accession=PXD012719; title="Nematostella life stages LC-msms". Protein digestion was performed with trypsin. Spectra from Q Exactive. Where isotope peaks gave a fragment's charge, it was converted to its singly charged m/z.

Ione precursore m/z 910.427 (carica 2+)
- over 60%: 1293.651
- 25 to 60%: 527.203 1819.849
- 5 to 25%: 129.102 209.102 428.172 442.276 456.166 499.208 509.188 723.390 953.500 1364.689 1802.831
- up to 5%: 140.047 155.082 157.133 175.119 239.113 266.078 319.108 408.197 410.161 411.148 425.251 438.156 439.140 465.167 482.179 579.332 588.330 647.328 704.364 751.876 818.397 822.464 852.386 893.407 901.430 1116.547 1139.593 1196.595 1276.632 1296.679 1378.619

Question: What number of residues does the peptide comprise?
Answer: 17 amino acid residues.

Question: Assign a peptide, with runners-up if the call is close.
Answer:
1) C(cam)GTHAPGWMVGSHPGLR 99%

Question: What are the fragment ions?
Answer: 1293.65 y12, 1819.85 prec, 527.20 b5, 499.21 a5, 1364.69 y13, 442.28 y4, 456.17 b4, 509.19 b5-H2O, 428.17 a4, 723.39 y7, 953.50 y9, 209.10 HA internal, 438.16 b4-H2O, 822.46 y8, 1196.60 y11, 425.25 y4-NH3, 319.11 b3, 579.33 y5, 1276.63 y12-NH3, 175.12 y1, 901.43 prec-H2O++, 647.33 y12++, 239.11 TH internal, 155.08 PG internal

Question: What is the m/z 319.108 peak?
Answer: m/z 319.108, ion b3, the first 3 residues (CGT), charge 1+.

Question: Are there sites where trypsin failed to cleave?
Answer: None present.

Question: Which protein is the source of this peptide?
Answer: Cadherin domain-containing protein (NEMVEDRAFT_v1g207195, A7S5P0), residues 230 to 246; the same sequence is also encoded elsewhere (other genes: 1).